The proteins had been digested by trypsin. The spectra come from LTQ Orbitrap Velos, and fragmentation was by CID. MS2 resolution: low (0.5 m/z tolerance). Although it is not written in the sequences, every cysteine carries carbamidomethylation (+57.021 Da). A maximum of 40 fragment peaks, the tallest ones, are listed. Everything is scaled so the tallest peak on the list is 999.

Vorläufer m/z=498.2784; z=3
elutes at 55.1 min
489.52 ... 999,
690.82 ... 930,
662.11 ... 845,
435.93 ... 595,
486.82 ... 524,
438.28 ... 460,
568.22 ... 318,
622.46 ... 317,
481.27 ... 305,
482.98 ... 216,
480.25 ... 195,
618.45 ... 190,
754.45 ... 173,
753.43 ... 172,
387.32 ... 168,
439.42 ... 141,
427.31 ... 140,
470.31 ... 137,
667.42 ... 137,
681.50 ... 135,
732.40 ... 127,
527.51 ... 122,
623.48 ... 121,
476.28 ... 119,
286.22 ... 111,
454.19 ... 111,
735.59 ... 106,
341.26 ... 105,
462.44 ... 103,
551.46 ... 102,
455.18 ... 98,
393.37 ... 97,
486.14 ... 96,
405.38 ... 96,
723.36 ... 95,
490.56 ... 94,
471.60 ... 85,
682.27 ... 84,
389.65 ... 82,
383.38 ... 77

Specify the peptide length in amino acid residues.
Residue count: 16.

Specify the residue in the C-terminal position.
That is lysine (K).

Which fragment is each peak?
y(15)++	690.82
y(14)++	662.11
y(4)	438.28
y(6)	622.46
y(10)++	482.98
y(13)++	618.45
y(4) isotope	439.42
y(6) isotope	623.48
y(9)++	454.19
y(3)	341.26
y(5)	551.46
y(8)++	389.65

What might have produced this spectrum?
#1 LGSTGIGEGVAIPHGK: 0.99

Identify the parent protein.
PTS system, IIA component (MXAN_1066, Q1DDE7), residues 54 to 69.

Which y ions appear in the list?
y3, y4, y5, y6, y8, y9, y10, y13, y14 and y15.

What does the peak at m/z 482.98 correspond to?
The peak at m/z 482.98 is y(10)++: the last 10 residues (GEGVAIPHGK), charge 2+.